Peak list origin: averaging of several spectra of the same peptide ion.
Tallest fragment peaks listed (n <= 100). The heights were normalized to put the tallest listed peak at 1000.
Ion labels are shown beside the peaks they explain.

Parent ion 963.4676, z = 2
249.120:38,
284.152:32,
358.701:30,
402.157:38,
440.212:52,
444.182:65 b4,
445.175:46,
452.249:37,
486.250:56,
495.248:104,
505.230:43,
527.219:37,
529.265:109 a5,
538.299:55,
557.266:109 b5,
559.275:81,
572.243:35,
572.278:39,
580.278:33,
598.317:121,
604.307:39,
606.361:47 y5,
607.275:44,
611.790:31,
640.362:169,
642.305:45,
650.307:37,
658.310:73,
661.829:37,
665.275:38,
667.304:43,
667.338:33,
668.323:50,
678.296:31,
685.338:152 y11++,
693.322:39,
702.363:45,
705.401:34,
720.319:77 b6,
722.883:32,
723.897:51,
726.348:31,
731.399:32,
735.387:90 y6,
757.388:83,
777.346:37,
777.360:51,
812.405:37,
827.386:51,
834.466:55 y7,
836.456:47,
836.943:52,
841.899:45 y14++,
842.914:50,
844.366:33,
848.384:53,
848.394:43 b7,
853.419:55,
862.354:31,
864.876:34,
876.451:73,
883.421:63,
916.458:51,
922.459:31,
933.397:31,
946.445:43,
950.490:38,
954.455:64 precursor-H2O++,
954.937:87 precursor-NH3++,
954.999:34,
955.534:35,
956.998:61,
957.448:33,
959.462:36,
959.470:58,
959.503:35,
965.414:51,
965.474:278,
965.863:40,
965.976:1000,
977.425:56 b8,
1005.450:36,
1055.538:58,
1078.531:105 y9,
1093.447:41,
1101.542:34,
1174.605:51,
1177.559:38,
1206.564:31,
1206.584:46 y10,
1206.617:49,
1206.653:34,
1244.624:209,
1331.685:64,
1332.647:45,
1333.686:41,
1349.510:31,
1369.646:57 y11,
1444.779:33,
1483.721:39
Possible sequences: {"WGAELYQEDVEFVNVK": 0.99}
PTMs: none | Chemical formula: C89H128N20O28 | Monoisotopic mass: 1924.9207 Da | Matched intensity: 19% | Backbone bonds with an ion: 9 of 15 | Residues the ladder does not order: W1-G2, A3-E4, F12-K16

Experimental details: Species sampled: Zea mays. Fragmentation method: CID.